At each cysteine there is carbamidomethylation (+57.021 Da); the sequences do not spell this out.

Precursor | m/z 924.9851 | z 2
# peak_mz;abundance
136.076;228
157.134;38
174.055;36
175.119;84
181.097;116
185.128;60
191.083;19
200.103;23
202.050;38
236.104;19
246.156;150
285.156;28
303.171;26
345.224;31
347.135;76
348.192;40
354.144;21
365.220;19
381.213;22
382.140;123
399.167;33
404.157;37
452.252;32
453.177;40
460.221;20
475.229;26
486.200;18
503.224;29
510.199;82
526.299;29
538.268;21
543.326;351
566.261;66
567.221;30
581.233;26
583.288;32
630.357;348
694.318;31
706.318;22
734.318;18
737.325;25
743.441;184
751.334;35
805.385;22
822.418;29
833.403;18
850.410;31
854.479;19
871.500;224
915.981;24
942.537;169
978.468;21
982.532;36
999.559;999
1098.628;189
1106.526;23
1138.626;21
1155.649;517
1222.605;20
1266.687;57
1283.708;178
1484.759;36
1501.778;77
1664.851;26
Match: LAYW[Dioxidation]QGVGAQLSPTVAR - 0.90
Modified residues: dioxidation on W4
Elemental formula: C83H129N23O25
Calculated monoisotopic mass: 1847.9530 Da
Mass error: +1.4 ppm
Cleavages seen: 14 of 16
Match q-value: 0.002
Organism: Cupriavidus necator
Precursor neutral mass: 1847.956 Da
Stretches of unproven order: L1-A2, P13-T14
Labelled peaks:
* 136.076 = imm Y
* 157.134 = a2
* 175.119 = y1
* 185.128 = b2
* 200.103 = int AQ
* 246.156 = y2
* 285.156 = int QGV
* 345.224 = y3
* 347.135 = int W[Dioxidation]Q
* 348.192 = b3
* 354.144 = int YW[Dioxidation]-28
* 382.140 = int YW[Dioxidation]
* 404.157 = int W[Dioxidation]QG
* 453.177 = int AYW[Dioxidation]
* 503.224 = int W[Dioxidation]QGV
* 510.199 = int YW[Dioxidation]Q
* 526.299 = y5-17
* 538.268 = a4
* 543.326 = y5
* 566.261 = b4
* 567.221 = int YW[Dioxidation]QG
* 581.233 = int AYW[Dioxidation]Q
* 630.357 = y6
* 694.318 = b5
* 734.318 = b6-17
* 743.441 = y7
* 751.334 = b6
* 822.418 = a7
* 850.410 = b7
* 854.479 = y8-17
* 871.500 = y8
* 915.981 = prec-18^2+
* 942.537 = y9
* 978.468 = b9
* 982.532 = y10-17
* 999.559 = y10
* 1098.628 = y11
* 1106.526 = b10
* 1138.626 = y12-17
* 1155.649 = y12
* 1266.687 = y13-17
* 1283.708 = y13
* 1484.759 = y14-17
* 1501.778 = y14
* 1664.851 = y15

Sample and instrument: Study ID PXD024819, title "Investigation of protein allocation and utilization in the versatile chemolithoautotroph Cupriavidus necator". Derived from Cupriavidus necator H16. Sample details: strain: H16 (DSM 428); genome: GCA_000009285.2; material: whole cells; setting: chemostat steady state; medium: minimal medium, ammonium limitation (fructose carbon source); dilution rate: 0.25 per hour. Protein digestion was performed with trypsin. Measured on Q Exactive HF (HCD).